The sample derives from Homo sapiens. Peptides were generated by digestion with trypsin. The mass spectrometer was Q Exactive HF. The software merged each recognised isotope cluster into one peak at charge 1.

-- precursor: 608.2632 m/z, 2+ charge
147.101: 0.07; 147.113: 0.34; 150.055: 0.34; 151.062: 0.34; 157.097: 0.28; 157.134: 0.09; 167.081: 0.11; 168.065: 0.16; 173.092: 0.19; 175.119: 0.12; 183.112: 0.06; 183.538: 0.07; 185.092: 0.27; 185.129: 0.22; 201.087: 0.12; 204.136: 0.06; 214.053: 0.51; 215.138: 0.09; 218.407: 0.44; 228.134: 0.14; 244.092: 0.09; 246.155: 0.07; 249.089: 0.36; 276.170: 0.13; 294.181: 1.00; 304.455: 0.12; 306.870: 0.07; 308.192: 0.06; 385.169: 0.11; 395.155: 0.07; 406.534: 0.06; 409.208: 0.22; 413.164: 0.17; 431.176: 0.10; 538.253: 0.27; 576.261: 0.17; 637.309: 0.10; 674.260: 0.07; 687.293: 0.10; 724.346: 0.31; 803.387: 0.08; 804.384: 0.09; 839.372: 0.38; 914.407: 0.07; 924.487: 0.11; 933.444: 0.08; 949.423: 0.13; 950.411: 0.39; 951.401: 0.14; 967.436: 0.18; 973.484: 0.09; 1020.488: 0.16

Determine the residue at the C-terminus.
K = lysine.

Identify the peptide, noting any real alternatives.
TM(ox)QDSVEDFK - 99%

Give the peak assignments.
{"y2": 294.181, "y8-NH3": 950.411, "y7": 839.372, "b2": 249.089, "y1": 147.113, "y6": 724.346, "y4": 538.253, "b2-CH4SO": 185.092, "y3": 409.208, "y8": 967.436, "prec-CH4SO²⁺": 576.261, "y8-H2O": 949.423, "y2-H2O": 276.170, "internal DSVE": 431.176, "y5": 637.309}

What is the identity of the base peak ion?
m/z 294.181 = y2; the last 2 residues (FK), charge 1+.

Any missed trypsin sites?
No.